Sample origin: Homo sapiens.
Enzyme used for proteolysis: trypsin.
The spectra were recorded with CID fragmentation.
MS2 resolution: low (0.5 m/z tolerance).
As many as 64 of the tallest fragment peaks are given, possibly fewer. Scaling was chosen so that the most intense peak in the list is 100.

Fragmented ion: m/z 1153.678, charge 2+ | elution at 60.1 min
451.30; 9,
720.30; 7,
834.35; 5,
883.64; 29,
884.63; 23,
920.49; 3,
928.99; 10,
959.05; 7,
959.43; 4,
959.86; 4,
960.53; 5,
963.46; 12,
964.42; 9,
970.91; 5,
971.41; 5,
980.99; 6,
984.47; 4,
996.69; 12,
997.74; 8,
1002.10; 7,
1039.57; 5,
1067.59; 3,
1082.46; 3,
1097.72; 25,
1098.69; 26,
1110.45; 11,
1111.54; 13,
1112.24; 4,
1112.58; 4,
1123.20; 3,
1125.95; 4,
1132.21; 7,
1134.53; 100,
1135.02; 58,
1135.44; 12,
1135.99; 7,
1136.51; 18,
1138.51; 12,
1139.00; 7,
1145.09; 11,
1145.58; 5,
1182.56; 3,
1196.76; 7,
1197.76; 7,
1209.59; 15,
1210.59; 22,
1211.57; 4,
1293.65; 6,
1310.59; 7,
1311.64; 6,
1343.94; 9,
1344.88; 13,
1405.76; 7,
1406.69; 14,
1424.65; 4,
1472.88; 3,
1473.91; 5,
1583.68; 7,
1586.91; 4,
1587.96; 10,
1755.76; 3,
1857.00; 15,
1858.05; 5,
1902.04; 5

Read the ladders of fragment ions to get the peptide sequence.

Neutral precursor mass: 2305.341 Da, from m/z 1153.678 at charge 2+.

Take water plus a proton (19.018) as the start and read the y series from the C-terminus:
y1 451.30: +432.28 = K(+304.21)
y2 883.64: +432.34 = K(+304.21)
y3 996.69: +113.05 = L/I
y4 1097.72: +101.03 = T
y5 1196.76: +99.04 = V
y6 1343.94: +147.18 = F
y7 1472.88: +128.94 = E
y8 1586.91: +114.03 = N
From the end of the y ladder to the whole peptide (MH+): 719.44 = a stretch that the mass alone does not identify

b series from the N-terminal end, starting value H+ (1.007):
b(n) 720.30: +719.29 = a stretch that the mass alone does not identify
b(n) 834.35: +114.05 = N
b(n) 963.46: +129.11 = E
b(n) 1110.45: +146.99 = F
b(n) 1209.59: +99.14 = V
b(n) 1310.59: +101.00 = T
Between the last b ion and the whole peptide (MH+ - H2O): 977.75 = a stretch that the mass alone does not identify

Putting the steps together: [719.29]NEFVTLK(tmtpro)K(tmtpro). This is not a full sequence. Read L as L or I.

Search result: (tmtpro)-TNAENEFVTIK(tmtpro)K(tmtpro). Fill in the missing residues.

(tmtpro)-TNAE weighs 719.377, for the gap of 719.29.
The whole peptide comes to 2305.346 Da, against 2305.341 measured.

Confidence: 0.99
Marked peaks:
883.64,y2
1097.72,y4
1209.59,b8
1406.69,b10-NH3
963.46,b6
996.69,y3
1110.45,b7
928.99,b11 2+
1343.94,y6
964.42,b6 isotope
451.30,y1
997.74,y3 isotope
1310.59,b9
1196.76,y5
1405.76,b10-H2O
720.30,b4
1311.64,b9 isotope
1293.65,b9-NH3
834.35,b5
1586.91,y8
1082.46,a7
1472.88,y7